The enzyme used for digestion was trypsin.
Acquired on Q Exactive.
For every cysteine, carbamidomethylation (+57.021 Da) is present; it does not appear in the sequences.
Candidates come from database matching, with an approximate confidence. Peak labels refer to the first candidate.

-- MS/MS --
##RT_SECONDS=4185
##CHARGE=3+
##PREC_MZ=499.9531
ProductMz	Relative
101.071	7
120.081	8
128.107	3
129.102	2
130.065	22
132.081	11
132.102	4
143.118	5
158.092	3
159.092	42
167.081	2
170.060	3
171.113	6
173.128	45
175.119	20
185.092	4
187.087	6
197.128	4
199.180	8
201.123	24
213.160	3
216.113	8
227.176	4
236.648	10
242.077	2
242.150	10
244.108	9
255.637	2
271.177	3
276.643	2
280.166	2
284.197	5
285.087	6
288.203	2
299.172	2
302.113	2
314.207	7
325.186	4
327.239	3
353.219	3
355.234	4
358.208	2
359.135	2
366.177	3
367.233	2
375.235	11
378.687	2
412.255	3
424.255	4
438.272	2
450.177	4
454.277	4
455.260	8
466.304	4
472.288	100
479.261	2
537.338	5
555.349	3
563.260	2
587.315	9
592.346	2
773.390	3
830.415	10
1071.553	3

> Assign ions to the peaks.
143.118: LG-28 internal, 158.092: y1-17, 159.092: W immonium, 167.081: PS-18 internal, 171.113: LG internal, 173.128: a2, 175.119: y1, 185.092: PS internal, 199.180: LL-28 internal, 201.123: b2, 213.160: VL internal, 216.113: GW-28 internal, 227.176: LL internal, 236.648: y4(2+), 242.150: LGA internal, 244.108: GW internal, 271.177: y2-17, 284.197: LLG internal, 288.203: y2, 299.172: GALG internal, 302.113: WD internal, 314.207: b3, 355.234: LLGA internal, 358.208: y3-17, 359.135: GWD internal, 375.235: y3, 378.687: y6-17(2+), 454.277: y4-18, 455.260: y4-17, 466.304: b5-18, 472.288: y4, 537.338: b6-18, 555.349: b6, 587.315: y5, 773.390: y6, 830.415: y7, 1071.553: y10

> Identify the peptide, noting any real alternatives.
TVLLGALGWDPSLR (confidence 99%)

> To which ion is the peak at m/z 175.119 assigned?
The ion observed at m/z 175.119 is y1. It represents the last residue (R), charge 1+.

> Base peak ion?
m/z 472.288 is y4: the last 4 residues (PSLR), charge 1+.

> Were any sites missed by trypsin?
None were missed.

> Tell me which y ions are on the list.
y1, y2, y3, y4, y5, y6, y7 and y10.